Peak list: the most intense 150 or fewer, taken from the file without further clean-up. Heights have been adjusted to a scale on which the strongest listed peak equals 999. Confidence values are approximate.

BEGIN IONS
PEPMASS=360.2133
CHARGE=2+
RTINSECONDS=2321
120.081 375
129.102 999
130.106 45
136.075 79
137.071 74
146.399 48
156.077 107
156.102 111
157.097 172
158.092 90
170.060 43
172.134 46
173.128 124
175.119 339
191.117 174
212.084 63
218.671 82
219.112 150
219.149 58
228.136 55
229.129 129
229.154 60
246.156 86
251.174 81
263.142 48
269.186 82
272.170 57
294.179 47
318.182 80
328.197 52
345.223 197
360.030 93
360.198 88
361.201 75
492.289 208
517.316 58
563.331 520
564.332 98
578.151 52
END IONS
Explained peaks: 120.081 imm(F) | 129.102 a2 | 130.106 a2 13C | 157.097 b2 | 158.092 y1-NH3 | 175.119 y1 | 191.117 internal AF-CO | 219.112 internal AF | 228.136 b3 | 229.129 y2-NH3 | 246.156 y2 | 318.182 internal VAF | 328.197 y3-NH3 | 345.223 y3 | 492.289 y4 | 563.331 y5 | 564.332 y5 13C
Peptide call: GVAFVAR - 0.98
Modified residues: none
Calculated monoisotopic mass: 718.4126 Da
Precursor error: -0.8 ppm
Bonds covered: 5 of 6
Neutral mass: 718.412 Da
Residues whose order the peaks leave open: G1-V2

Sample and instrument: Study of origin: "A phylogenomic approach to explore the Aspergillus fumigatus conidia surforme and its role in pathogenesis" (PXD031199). Digest: trypsin. The peptides were measured on Q Exactive HF.